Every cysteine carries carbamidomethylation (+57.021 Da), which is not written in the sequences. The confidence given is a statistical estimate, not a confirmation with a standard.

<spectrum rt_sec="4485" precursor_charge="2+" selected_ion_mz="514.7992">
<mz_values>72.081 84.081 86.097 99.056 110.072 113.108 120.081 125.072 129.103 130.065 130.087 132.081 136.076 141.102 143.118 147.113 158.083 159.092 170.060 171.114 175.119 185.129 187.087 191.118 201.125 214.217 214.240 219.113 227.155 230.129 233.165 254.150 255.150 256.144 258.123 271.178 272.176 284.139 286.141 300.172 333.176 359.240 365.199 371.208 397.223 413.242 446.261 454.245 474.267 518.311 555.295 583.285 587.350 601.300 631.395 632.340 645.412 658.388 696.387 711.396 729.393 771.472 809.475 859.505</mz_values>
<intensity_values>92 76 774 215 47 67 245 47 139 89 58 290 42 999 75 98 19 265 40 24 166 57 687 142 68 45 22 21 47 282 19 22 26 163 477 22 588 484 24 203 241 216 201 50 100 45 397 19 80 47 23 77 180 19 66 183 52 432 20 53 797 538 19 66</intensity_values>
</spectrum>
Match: AWIAIDIAR
Chance of being right: 0.50
Alternative assignments: AWLALDIAR, probability 0.50
Observed mass: 1027.584 Da
Matched peaks, assuming the first: immonium L/I 86.097, immonium W 159.092, y1 175.119, a2 230.129, b2 258.123, y3 359.240, b3 371.208, int(IAID) 413.242, y4 474.267, y5 587.350, y6 658.388, y7 771.472
Apparently also in the isolation window: LWPWIGEK/2 at m/z 514.78, with y1 147.113, b2 300.172, y3 333.176, b3 397.223, y4 446.261, y5 632.340, b5 696.387, y6 729.393

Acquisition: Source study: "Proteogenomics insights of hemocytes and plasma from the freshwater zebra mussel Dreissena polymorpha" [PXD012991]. Biological source: Dreissena polymorpha. The digestion used trypsin. The mass spectrometer was Q Exactive.